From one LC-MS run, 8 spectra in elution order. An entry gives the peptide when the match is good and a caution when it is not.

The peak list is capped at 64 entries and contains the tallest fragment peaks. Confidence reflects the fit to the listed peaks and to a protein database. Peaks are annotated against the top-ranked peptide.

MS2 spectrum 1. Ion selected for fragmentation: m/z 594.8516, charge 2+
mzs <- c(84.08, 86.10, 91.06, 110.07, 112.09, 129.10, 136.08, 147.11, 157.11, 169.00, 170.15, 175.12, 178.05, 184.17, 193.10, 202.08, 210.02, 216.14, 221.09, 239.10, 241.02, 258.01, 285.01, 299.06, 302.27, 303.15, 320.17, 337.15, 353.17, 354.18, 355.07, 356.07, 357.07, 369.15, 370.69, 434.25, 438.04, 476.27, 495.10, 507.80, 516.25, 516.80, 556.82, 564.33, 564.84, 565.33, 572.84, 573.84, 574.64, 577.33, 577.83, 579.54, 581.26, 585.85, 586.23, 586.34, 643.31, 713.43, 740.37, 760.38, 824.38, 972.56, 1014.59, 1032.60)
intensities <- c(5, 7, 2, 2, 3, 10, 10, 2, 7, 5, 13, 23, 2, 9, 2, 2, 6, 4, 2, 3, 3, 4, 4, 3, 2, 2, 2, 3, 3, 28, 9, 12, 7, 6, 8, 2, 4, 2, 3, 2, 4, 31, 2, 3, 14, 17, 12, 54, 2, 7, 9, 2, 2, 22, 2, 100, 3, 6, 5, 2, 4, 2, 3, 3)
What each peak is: nothing assigned
Match: unknown

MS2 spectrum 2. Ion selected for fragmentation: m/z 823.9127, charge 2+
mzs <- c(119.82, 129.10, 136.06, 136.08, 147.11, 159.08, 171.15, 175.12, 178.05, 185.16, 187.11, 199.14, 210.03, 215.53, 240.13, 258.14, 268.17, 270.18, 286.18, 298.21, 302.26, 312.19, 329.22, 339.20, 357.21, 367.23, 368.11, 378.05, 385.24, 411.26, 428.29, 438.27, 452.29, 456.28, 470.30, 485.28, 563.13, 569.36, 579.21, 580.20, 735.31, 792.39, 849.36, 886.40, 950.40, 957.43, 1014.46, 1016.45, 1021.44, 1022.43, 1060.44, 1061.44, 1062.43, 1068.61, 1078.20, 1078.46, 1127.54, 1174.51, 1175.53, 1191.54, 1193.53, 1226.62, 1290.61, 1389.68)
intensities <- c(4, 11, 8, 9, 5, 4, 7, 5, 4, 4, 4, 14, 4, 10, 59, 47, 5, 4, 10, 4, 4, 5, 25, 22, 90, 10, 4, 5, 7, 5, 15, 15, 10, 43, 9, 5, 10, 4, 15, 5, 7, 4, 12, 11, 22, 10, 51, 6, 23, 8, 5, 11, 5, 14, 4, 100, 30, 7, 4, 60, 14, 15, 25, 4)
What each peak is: {"159.08": "b2+", "171.15": "int. VV-CO", "187.11": "int. SV", "199.14": "int. VV", "240.13": "b3-H2O+", "258.14": "b3+", "268.17": "int. SVV-H2O", "270.18": "int. VIG", "286.18": "int. SVV", "298.21": "int. VVV", "329.22": "a4+", "339.20": "b4-H2O+", "357.21": "b4+", "368.11": "y3+", "385.24": "int. SVVV", "428.29": "a5+", "438.27": "b5-H2O+", "456.28": "b5+", "569.36": "b6+", "579.21": "y5+", "735.31": "y6+", "849.36": "y7+", "886.40": "y8-CH4SO+", "950.40": "y8+", "957.43": "y9-CH4SO+", "1014.46": "y10-CH4SO+", "1021.44": "y9+", "1060.44": "y10-H2O+", "1068.61": "b11+", "1078.46": "y10+", "1127.54": "y11-CH4SO+", "1174.51": "y11-NH3+", "1191.54": "y11+", "1226.62": "y12-CH4SO+", "1290.61": "y12+", "1389.68": "y13+"}
Match: ASVVVIGATNRPNSM[+15.9949]D [0.99]
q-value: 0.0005
Species: Ectocarpus siliculosus

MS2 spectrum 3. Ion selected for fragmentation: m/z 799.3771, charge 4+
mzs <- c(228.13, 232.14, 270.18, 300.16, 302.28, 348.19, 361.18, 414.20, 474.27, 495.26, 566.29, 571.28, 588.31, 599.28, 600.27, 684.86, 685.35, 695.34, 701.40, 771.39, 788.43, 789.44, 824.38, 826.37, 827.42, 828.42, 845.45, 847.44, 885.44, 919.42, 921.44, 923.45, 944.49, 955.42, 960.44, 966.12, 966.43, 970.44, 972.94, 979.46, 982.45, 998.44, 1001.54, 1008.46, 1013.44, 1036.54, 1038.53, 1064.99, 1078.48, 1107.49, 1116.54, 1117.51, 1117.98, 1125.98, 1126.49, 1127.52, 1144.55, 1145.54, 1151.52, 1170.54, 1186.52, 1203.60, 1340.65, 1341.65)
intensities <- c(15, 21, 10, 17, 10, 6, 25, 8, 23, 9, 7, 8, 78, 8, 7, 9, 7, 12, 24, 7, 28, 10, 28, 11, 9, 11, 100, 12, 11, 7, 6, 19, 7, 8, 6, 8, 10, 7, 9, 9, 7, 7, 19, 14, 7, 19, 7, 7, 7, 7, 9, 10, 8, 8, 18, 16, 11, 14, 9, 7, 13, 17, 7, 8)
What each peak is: {"228.13": "int. LN", "232.14": "y2+", "300.16": "b3+", "361.18": "y3+", "414.20": "b4+", "474.27": "y4+", "571.28": "y5-NH3+", "588.31": "y5+", "600.27": "b6+", "701.40": "y6+", "771.39": "y7-NH3+", "788.43": "y7+", "828.42": "y8-NH3+", "845.45": "y8+", "921.44": "y18++", "1001.54": "y10+", "1125.98": "b22++", "1170.54": "y22++", "1203.60": "y12+"}
Match: DALNGEGPTFTIDVSDHSLSDGVGSLNLEGR and a sodium ion in place of a proton (+21.982 Da), position not fixed by the fragments [0.90]
Species: Ectocarpus siliculosus

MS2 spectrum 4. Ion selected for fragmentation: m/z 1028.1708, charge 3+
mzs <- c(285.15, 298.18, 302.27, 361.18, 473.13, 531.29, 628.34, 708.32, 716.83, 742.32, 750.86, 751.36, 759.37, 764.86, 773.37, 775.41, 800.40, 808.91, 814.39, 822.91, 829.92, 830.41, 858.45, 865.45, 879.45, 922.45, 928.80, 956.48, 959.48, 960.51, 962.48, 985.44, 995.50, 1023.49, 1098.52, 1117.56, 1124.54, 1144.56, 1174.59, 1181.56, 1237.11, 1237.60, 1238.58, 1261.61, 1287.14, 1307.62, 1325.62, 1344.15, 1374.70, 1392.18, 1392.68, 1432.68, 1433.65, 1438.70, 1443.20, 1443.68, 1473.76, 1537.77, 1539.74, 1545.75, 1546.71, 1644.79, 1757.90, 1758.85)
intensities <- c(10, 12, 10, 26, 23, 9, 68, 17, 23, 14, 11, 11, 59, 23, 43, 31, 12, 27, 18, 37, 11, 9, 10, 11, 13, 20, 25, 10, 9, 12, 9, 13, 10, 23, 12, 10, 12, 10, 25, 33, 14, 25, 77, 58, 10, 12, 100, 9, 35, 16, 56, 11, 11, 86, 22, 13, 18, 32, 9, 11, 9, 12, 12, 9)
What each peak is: {"285.15": "int. GNI", "361.18": "y3+", "473.13": "b4+", "531.29": "y5+", "628.34": "y6+", "708.32": "b12-NH3++", "716.83": "b12++", "742.32": "b6+", "764.86": "b13-NH3++", "773.37": "b13++", "775.41": "y7+", "814.39": "b14-NH3++", "822.91": "b14++", "858.45": "y8-CH4SO+", "879.45": "b15++", "922.45": "y8+", "985.44": "b8+", "1023.49": "y9+", "1098.52": "b9+", "1117.56": "y11-CH4SO+", "1124.54": "y10+", "1174.59": "y12-CH4SO+", "1181.56": "y11+", "1238.58": "y12+", "1261.61": "y13-CH4SO+", "1307.62": "y13-H2O+", "1325.62": "y13+", "1374.70": "y14-CH4SO+", "1438.70": "y14+", "1537.77": "y15+", "1545.75": "b13+", "1644.79": "b14+", "1757.90": "b15+"}
Match: C[+39.9949]DVDIRKDLYGNIVLSGGTTM[+15.9949]FPGIGER [0.70]

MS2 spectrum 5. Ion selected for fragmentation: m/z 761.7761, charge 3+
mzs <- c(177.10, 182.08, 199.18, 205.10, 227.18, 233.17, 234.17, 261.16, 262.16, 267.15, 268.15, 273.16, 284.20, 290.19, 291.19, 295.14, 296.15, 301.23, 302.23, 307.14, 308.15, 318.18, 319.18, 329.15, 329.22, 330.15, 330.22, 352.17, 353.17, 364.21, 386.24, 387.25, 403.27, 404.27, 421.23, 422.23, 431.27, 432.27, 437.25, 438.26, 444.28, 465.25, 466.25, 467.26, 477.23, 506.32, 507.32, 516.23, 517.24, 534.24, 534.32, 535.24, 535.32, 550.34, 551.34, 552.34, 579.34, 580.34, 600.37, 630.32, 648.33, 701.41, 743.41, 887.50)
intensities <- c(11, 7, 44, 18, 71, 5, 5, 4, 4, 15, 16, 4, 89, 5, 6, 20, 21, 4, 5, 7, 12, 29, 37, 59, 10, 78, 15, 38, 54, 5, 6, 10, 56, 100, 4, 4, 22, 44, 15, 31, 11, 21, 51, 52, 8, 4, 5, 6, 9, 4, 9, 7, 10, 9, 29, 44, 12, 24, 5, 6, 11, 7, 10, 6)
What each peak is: {"329.22": "y3-H2O+", "444.28": "y4+", "600.37": "y6+", "701.41": "y7+", "887.50": "y8+"}
Match: LKVGSQDIASIVALWTGVPVTK isolated at M+1 [0.45]

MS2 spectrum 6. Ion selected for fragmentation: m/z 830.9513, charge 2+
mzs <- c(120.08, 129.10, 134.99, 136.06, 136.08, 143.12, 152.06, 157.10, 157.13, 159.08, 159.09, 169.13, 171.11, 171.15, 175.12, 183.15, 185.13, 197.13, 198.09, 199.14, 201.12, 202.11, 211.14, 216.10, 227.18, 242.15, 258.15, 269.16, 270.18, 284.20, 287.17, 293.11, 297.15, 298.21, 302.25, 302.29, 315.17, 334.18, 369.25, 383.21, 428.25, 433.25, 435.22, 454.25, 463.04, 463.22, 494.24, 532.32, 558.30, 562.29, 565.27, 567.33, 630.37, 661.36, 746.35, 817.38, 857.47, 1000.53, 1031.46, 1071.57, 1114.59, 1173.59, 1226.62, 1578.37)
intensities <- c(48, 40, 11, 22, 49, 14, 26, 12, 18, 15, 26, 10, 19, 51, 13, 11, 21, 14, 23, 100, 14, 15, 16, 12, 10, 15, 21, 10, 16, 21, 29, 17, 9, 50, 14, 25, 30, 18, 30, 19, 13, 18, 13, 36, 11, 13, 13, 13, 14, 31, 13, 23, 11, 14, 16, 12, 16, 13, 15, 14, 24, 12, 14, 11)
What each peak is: {"136.08": "Imm-Y", "159.09": "Imm-W", "171.15": "a2+", "198.09": "int. GTG-H2O", "199.14": "b2+", "201.12": "y2-H2O+", "216.10": "int. GTG", "242.15": "int. AIG", "258.15": "y3-H2O+", "270.18": "int. VVA", "298.21": "b3+", "315.17": "int. GTGV", "334.18": "int. VAY", "369.25": "b4+", "383.21": "int. PVW", "433.25": "int. VVAY", "454.25": "int. PVWA", "463.22": "int. VAYE", "532.32": "b5+", "567.33": "int. PVWAI", "661.36": "b6+", "857.47": "b8+", "1114.59": "b10+"}
Match: VVVAYEPVWAIGTGVT [0.80]

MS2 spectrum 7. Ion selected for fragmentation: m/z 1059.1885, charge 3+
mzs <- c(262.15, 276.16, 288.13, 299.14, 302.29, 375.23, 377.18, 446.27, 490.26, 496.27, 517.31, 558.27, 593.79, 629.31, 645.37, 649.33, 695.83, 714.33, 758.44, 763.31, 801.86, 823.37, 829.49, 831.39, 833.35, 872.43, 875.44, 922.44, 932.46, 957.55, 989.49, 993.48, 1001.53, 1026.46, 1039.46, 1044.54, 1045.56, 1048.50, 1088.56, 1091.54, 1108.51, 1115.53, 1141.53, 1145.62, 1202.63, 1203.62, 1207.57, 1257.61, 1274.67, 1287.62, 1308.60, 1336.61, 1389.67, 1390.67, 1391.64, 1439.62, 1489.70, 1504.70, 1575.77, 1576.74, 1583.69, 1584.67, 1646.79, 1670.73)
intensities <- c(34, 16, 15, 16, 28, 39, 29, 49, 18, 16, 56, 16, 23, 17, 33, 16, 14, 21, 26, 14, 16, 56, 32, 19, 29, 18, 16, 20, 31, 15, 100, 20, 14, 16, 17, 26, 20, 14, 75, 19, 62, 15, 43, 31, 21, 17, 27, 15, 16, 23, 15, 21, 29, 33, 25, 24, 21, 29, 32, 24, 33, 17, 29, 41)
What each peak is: {"262.15": "y2+", "299.14": "b4-H2O+", "375.23": "y3+", "446.27": "y4+", "517.31": "y5+", "645.37": "y6+", "758.44": "y7+", "829.49": "y8+", "831.39": "b10+", "957.55": "y9+", "1115.53": "b14+", "1145.62": "y11+", "1257.61": "b16+", "1274.67": "y12+", "1504.70": "y14+", "1575.77": "y15+", "1646.79": "y16+"}
Match: SASAASEGAVAAAAAAAAQAADDETSQALQAALSR isolated at M+2 [0.90]
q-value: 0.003
Species: Ectocarpus siliculosus

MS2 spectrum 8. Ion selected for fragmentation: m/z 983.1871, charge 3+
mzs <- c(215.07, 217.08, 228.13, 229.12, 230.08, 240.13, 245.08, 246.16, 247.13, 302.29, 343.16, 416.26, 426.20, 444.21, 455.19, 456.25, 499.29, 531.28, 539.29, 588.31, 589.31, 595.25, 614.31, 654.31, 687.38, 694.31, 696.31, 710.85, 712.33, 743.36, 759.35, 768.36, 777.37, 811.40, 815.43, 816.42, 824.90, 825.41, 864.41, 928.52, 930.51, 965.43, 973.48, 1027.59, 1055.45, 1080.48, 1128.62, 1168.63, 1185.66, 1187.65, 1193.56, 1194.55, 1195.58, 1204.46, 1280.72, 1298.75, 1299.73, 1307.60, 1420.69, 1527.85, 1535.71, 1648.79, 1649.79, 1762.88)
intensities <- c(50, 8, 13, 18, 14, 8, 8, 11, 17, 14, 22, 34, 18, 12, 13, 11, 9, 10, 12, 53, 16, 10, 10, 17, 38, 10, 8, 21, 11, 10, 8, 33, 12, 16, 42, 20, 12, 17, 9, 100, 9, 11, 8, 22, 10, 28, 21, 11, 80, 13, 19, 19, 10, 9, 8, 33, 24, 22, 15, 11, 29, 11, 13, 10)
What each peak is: {"217.08": "int. TD", "228.13": "int. LN", "229.12": "int. DL", "230.08": "int. GDG", "240.13": "b2-NH3+", "245.08": "int. ED", "246.16": "y2+", "343.16": "int. DLN", "416.26": "y4+", "444.21": "int. TDLN", "456.25": "y9-NH3++", "499.29": "b4+", "531.28": "y5+", "588.31": "y6+", "614.31": "b5+", "654.31": "b11++", "687.38": "y7+", "710.85": "b12++", "759.35": "b13-H2O++", "768.36": "b13++", "777.37": "b6+", "815.43": "y8+", "824.90": "b14++", "825.41": "b14++ isotope", "864.41": "b7+", "928.52": "y9+", "1027.59": "y10+", "1080.48": "b9+", "1128.62": "y11+", "1168.63": "y12-NH3+", "1185.66": "y12+", "1193.56": "b10+", "1194.55": "b10+ isotope", "1280.72": "y13-H2O+", "1298.75": "y13+", "1307.60": "b11+", "1420.69": "b12+", "1535.71": "b13+", "1648.79": "b14+", "1649.79": "b14+ isotope"}
Match: KQIEDYSTDLNIDIIGTVLQVGDGIAR isolated at M+1 [0.99]
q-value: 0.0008
Species: Ectocarpus siliculosus

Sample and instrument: The analysed material came from Ectocarpus siliculosus. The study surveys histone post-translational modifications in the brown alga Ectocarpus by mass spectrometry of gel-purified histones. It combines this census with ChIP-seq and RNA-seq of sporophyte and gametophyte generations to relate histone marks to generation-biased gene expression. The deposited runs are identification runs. Sample conditions: strain: Ec32; material: histones from isolated nuclei; extract: acid-extracted histones, SDS-PAGE gel band, protease digest. Protease: trypsin. Mass spectrometer: Q Exactive HF-X. Fragmentation method: HCD.